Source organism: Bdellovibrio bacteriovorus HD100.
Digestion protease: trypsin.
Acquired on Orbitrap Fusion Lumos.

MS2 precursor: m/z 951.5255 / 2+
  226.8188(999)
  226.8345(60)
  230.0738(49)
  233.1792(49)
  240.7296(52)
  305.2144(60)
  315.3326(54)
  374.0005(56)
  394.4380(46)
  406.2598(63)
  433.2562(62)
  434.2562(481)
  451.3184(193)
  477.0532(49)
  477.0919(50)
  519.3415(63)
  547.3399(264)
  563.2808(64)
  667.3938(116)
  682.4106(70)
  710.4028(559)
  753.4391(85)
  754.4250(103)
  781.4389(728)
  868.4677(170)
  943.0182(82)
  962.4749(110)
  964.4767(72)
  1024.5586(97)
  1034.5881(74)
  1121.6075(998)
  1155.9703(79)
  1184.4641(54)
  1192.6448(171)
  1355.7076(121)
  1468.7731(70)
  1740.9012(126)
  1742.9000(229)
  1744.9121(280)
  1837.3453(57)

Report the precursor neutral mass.
Take the m/z, subtract 1.00728, multiply what remains by 2, and you get 1901.036 Da.

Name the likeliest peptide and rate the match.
{"(tmtpro)-EIYAPGVNSSEK(tmtpro)": "99%"}

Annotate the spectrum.
  1121.6075 y8
  781.4389 b4
  710.4028 b3
  434.2562 b1
  547.3399 b2
  451.3184 y1
  1192.6448 y9
  868.4677 y5
  1355.7076 y10
  667.3938 y3
  754.4250 y4
  1024.5586 y7
  943.0182 parent-NH3++
  1034.5881 b7
  682.4106 a3
  519.3415 a2
  406.2598 a1
  305.2144 whole tag

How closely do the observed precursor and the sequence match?
With a calculated m/z of 951.5268, the error comes to -1.4 ppm.